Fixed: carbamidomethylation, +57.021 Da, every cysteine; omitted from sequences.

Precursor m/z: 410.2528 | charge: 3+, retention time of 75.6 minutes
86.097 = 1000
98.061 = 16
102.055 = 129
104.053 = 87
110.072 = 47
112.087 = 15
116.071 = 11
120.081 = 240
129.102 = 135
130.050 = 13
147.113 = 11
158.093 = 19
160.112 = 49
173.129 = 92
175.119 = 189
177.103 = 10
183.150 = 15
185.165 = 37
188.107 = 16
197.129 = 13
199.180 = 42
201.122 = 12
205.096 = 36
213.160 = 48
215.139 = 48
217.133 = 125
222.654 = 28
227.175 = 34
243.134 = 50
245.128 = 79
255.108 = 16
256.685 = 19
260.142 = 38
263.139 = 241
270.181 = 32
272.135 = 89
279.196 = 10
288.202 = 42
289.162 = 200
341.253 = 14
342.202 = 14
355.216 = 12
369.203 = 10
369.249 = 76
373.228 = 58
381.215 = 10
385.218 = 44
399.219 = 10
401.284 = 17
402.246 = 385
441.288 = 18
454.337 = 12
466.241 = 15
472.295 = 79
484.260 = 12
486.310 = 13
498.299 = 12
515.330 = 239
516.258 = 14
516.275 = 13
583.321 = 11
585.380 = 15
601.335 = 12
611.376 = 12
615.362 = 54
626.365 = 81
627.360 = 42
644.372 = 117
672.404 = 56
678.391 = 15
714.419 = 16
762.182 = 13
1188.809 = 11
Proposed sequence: MKLVLELLNR (confidence 0.99)
Elemental formula: C55H101N15O14S | Calculated mass: 1227.7373 Da | Error: -0.6 ppm | Bonds covered: 8 of 9
Assigned peaks:
86.10	imm. L/I
102.06	imm. E
104.05	imm. M
112.09	imm. R-NH3
158.09	y1-NH3
175.12	y1
185.17	internal-LV-CO
199.18	internal-LL-CO
213.16	internal-LV
215.14	internal-LE-CO
227.18	internal-LL
243.13	internal-LE
260.14	b2
272.14	y2-NH3
289.16	y2
341.25	internal-KLV
342.20	internal-VLE
355.22	b3-H2O
373.23	b3
385.22	y3-NH3
402.25	y3
454.34	internal-KLVL
472.30	b4
498.30	y4-NH3
515.33	y4
585.38	b5
626.37	y5-H2O
644.37	y5
714.42	b6

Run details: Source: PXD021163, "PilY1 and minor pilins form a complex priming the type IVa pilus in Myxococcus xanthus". Derived from Myxococcus xanthus DK 1622. The sample: strain: DK1622 derivative. Enzyme: trypsin. Spectrometer: Q Exactive.